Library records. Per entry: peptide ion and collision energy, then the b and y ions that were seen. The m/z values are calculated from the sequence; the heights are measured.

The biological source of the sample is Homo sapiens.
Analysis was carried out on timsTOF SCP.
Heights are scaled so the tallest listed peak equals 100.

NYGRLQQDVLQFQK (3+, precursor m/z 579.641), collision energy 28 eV
332.195 77 y5 2+
422.240 52 y3
537.770 100 b9 2+
550.298 58 y4
604.320 60 b5
663.382 65 y5
701.894 90 y11 2+
730.404 77 y12 2+
732.379 52 b6
762.451 77 y6
811.936 75 y13 2+
860.437 80 b7
877.478 71 y7
975.464 34 b8
1005.536 43 y8
1074.533 19 b9

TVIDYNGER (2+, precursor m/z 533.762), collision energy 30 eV
304.162 36 y2
361.183 29 y3
475.226 6 y4
638.289 42 y5
753.316 78 y6
866.400 100 y7
965.469 19 y8

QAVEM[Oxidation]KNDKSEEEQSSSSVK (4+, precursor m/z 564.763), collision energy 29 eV
333.213 80 y3
420.245 59 y4
507.277 100 y5
555.251 32 y10 2+
594.309 31 y6
703.317 66 b12 2+
722.368 7 y7
767.838 92 b13 2+
851.411 54 y8

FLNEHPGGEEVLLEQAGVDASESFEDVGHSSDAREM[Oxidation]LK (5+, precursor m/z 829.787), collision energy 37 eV
261.160 64 b2
382.210 66 y6 2+
526.756 100 y9 2+
555.746 11 b10 2+
605.280 55 b11 2+
623.796 56 y11 2+
641.304 51 b5
661.822 61 b12 2+
673.330 53 y12 2+
718.364 66 b13 2+
730.844 52 y13 2+
782.886 25 b14 2+
795.365 44 y14 2+
846.915 55 b15 2+
868.899 39 y15 2+
882.434 76 b16 2+
912.415 57 y16 2+
965.472 23 y8
976.936 15 y17 2+
981.442 35 b9
1020.452 54 y18 2+
1052.504 36 y9
1055.971 36 y19 2+
1110.485 22 b10
1113.484 55 y20 2+
1191.529 41 y22 2+
1209.553 22 b11
1345.653 26 y12
1355.599 63 y25 2+
1435.722 32 b13

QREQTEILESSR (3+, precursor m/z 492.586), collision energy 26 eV
296.158 63 y5 2+
322.162 100 b5 2+
349.183 44 y3
386.683 5 b6 2+
414.210 44 b3
478.226 51 y4
542.268 60 b4
591.310 78 y5
596.296 20 y10 2+
643.316 51 b5
704.394 75 y6
772.358 80 b6
833.436 46 y7
885.442 28 b7

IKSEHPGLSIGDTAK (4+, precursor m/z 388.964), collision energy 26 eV
319.198 94 y3
375.201 78 b7 2+
434.225 34 y4
475.259 84 b9 2+
491.246 100 y5
595.320 90 b5
749.394 67 b7

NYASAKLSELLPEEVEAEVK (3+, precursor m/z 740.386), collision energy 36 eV
278.114 23 b2
349.151 52 b3
446.261 40 y4
515.259 100 y9 2+
539.282 57 b10 2+
571.801 55 y10 2+
575.304 54 y5
595.824 48 b11 2+
635.315 15 b6
674.372 22 y6
748.399 42 b7
803.415 23 y7
932.457 47 y8
936.004 58 y17 2+
964.473 45 b9
971.523 42 y18 2+
1029.510 38 y9
1077.557 35 b10
1190.642 65 b11

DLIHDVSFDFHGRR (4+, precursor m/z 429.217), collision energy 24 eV
263.154 56 y4 2+
336.688 54 y5 2+
388.242 64 y3
394.202 86 y6 2+
467.736 53 y7 2+
479.261 36 b4
511.252 79 y8 2+
525.300 83 y4
560.786 83 y9 2+
594.288 53 b5
595.280 45 b10 2+
618.299 100 y10 2+
672.369 62 y5
686.829 43 y11 2+
770.371 37 b13 2+

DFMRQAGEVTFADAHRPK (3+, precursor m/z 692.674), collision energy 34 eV
269.166 98 y4 2+
400.267 46 y3
468.206 46 b8 2+
471.251 65 y8 2+
517.740 41 b9 2+
521.775 100 y9 2+
537.326 29 y4
550.244 50 b4
568.264 75 b10 2+
571.309 78 y10 2+
608.363 67 y5
677.316 44 b12 2+
678.303 67 b5
723.390 50 y6
749.340 20 b6
794.427 66 y7
806.361 67 b7
916.928 46 b16 2+
935.404 56 b8
941.495 44 y8
1135.520 59 b10
1282.589 34 b11